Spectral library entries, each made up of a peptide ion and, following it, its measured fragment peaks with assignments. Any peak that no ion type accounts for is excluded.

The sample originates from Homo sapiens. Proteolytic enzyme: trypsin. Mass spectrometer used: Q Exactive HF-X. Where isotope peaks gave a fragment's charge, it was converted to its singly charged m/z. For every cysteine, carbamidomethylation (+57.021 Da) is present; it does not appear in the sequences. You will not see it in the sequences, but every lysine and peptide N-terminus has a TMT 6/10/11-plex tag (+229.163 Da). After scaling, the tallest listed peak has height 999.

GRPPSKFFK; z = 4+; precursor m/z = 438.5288
1) 120.081 ... 356 <Imm-F>
2) 222.151 ... 85 <b2²⁺>
3) 230.171 ... 432 <intact tag>
4) 376.277 ... 194 <y1>
5) 426.267 ... 313 <b2-NH3>
6) 523.320 ... 64 <b3-NH3>
7) 523.347 ... 141 <y2>
8) 532.836 ... 98 <b6-NH3²⁺>
9) 670.414 ... 96 <y3>
10) 1027.672 ... 83 <y4>
11) 1114.705 ... 142 <y5>
12) 1211.759 ... 199 <y6>
13) 1308.811 ... 174 <y7>
14) 1751.097 ... 999 <p>
Reliability: confident

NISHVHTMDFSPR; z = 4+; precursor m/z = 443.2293
1) 104.053 ... 139 <Imm-M>
2) 110.072 ... 999 <Imm-H>
3) 112.087 ... 62 <Imm-R-NH3>
4) 120.081 ... 442 <Imm-F>
5) 158.093 ... 122 <y1-NH3>
6) 175.120 ... 465 <y1>
7) 209.140 ... 89 <internal HV-CO>
8) 230.171 ... 444 <intact tag>
9) 235.109 ... 67 <internal FS>
10) 237.135 ... 115 <internal HV>
11) 255.147 ... 333 <y2-NH3>
12) 272.173 ... 282 <y2>
13) 316.219 ... 59 <a1>
14) 344.214 ... 380 <b1>
15) 359.205 ... 241 <y3>
16) 429.304 ... 97 <a2>
17) 457.299 ... 198 <b2>
18) 506.274 ... 329 <y4>
19) 526.320 ... 62 <b3-H2O>
20) 544.331 ... 252 <b3>
21) 621.301 ... 216 <y5>
22) 653.395 ... 160 <a4>
23) 663.380 ... 122 <b4-H2O>
24) 681.390 ... 537 <b4>
25) 780.459 ... 282 <b5>
26) 889.523 ... 271 <a6>
27) 917.518 ... 198 <b6>
28) 1000.556 ... 167 <b7-H2O>
Reliability: confident

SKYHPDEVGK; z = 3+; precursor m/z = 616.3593
1) 110.071 ... 198 <Imm-H>
2) 230.171 ... 999 <intact tag>
3) 342.130 ... 247 <internal PDE>
4) 376.276 ... 239 <y1>
5) 433.298 ... 757 <y2>
6) 487.796 ... 392 <b4²⁺>
7) 532.367 ... 338 <y3>
8) 646.466 ... 157 <a2>
9) 661.410 ... 471 <y4>
10) 674.462 ... 311 <b2>
11) 776.437 ... 365 <y5>
12) 809.530 ... 145 <a3>
13) 837.524 ... 453 <b3>
14) 873.490 ... 422 <y6>
15) 1315.708 ... 315 <b7>
Reliability: confident

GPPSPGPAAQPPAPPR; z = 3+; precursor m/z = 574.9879
1) 158.093 ... 94 <y1-NH3>
2) 175.119 ... 444 <y1>
3) 230.171 ... 999 <intact tag>
4) 287.193 ... 178 <b1>
5) 323.172 ... 77 <internal QPP>
6) 369.226 ... 162 <y3>
7) 384.245 ... 110 <b2>
8) 537.316 ... 362 <y5>
9) 550.320 ... 290 <b4-H2O>
10) 568.331 ... 451 <b4>
11) 634.370 ... 630 <y6>
12) 722.406 ... 357 <b6>
13) 762.429 ... 76 <y7>
Reliability: confident

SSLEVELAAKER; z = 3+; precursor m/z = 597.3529
1) 102.055 ... 218 <Imm-E>
2) 175.119 ... 558 <y1>
3) 230.171 ... 708 <intact tag>
4) 317.203 ... 156 <b1>
5) 404.236 ... 221 <b2>
6) 458.794 ... 224 <y6²⁺>
7) 489.325 ... 102 <a3>
8) 517.320 ... 265 <b3>
9) 618.369 ... 119 <a4>
10) 646.363 ... 999 <b4>
11) 715.432 ... 194 <y4-NH3>
12) 732.460 ... 185 <y4>
13) 745.432 ... 377 <b5>
14) 786.470 ... 162 <y5-NH3>
15) 803.497 ... 206 <y5>
16) 874.475 ... 249 <b6>
17) 1045.622 ... 247 <y7>
18) 1058.596 ... 73 <b8>
19) 1144.693 ... 243 <y8>
Reliability: confident